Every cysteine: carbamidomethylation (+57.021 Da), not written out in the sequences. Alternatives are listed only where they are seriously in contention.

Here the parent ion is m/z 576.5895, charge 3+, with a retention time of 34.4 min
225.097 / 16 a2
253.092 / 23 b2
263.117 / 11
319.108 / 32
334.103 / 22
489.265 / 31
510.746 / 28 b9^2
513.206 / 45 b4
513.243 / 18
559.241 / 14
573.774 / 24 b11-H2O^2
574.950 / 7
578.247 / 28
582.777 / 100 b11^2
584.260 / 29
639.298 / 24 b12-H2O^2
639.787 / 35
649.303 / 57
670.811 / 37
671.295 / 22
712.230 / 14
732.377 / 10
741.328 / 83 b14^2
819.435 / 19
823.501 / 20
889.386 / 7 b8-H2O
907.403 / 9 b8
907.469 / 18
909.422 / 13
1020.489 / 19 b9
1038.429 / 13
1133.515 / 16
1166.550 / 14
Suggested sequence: DHPYGHTVIGSMADLD
P(correct): 80%

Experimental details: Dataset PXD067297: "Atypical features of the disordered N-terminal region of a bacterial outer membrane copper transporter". Origin (species): Caulobacter vibrioides NA1000. Sample conditions: strain: NA1000; medium: PYE. The proteins were cleaved with trypsin. Run on timsTOF Pro.